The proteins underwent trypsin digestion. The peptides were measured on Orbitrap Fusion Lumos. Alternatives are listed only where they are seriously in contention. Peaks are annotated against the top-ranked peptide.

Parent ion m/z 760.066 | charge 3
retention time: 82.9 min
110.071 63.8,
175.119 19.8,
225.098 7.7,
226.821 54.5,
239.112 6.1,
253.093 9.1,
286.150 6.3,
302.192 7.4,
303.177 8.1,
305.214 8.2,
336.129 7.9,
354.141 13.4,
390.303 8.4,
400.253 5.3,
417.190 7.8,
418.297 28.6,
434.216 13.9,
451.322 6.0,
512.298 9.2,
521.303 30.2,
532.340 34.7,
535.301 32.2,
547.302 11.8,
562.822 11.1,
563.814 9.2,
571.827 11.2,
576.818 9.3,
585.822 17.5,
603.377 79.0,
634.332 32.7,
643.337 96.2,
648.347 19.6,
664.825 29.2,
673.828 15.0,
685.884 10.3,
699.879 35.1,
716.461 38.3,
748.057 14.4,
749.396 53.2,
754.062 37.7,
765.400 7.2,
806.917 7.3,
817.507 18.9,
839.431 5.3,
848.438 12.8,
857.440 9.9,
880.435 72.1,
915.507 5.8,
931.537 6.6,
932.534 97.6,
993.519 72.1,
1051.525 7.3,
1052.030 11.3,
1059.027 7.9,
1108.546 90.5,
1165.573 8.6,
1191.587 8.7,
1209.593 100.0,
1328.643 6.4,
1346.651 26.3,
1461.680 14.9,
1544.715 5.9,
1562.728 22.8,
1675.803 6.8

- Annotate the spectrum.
  y1 +R 175.12
y2 +Q 303.18
y3 +M 434.22
y4 +L 547.30
y5 +T 648.35
y6 +T 749.40
y7 +M 880.44
y8 +L 993.52
y9 +D 1108.55
y10 +T 1209.59
y11 +H 1346.65
y11^2 673.83
y12 +D 1461.68
y13 +T 1562.73
y14 +L 1675.80
b1 +[TMTpro]-I 418.30
b2 +N 532.34
b3 +A 603.38
b4 +L 716.46
b5 +T 817.51
b6 +D 932.53
b7^2 +H 535.30
b8^2 +T 585.82
b9^2 +D 643.34
b10^2 +L 699.88
b11^2 +M 765.40
y2-17 286.15
y3-17 417.19
y10-18 1191.59
y11-18 1328.64
y11-18^2 664.83
y13-18 1544.72
b6-17 915.51
b8-18^2 576.82
b9-18^2 634.33
b12-18^2 806.92
b13-18^2 857.44
a1 390.30
parent-18^3 754.06
DH-28 internal 225.10
HT internal 239.11
DH internal 253.09
TDH-18 internal 336.13
TDH internal 354.14
H immonium 110.07
tag ion 305.21

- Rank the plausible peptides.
  [TMTpro]-INALTDHTDLMTTLMQR
Confidence: firm, 99%

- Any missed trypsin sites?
  Count: 0.

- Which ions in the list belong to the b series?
  b1, b2, b3, b4, b5, b6, b7, b8, b9, b10 and b11.